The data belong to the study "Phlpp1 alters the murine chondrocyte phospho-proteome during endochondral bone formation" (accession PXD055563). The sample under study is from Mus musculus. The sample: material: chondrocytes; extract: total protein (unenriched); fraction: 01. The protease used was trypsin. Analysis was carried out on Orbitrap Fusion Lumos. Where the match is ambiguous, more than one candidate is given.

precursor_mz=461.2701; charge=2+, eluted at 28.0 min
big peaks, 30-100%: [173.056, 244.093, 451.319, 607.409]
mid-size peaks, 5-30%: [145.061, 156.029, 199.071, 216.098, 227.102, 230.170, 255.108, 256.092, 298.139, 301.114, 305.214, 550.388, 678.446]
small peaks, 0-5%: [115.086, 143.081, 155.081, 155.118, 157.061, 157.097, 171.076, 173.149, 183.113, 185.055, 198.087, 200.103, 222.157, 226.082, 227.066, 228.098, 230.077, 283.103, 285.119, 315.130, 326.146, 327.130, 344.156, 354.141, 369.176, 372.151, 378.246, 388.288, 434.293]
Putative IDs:
1. DGAAGVK[+304.2071] (high, 95%)
Formula: C33[13C]7H69N9[15N]2O13
Calculated monoisotopic mass: 920.5252 Da
Matched intensity: 75%
Bonds covered: 5 of 6
Organism: Mus musculus
Measured neutral mass: 920.526 Da
Residues the ladder does not order: D1-G2
Annotation: [(115.086, "int AA-CO"), (143.081, "int AA"), (145.061, "a2"), (157.097, "int GV"), (173.056, "b2"), (200.103, "int GAA"), (216.098, "a3"), (226.082, "b3-H2O"), (244.093, "b3"), (305.214, "tag ion"), (315.130, "b4"), (344.156, "a5"), (354.141, "b5-H2O"), (372.151, "b5"), (434.293, "y1-NH3"), (451.319, "y1"), (550.388, "y2"), (607.409, "y3"), (678.446, "y4")]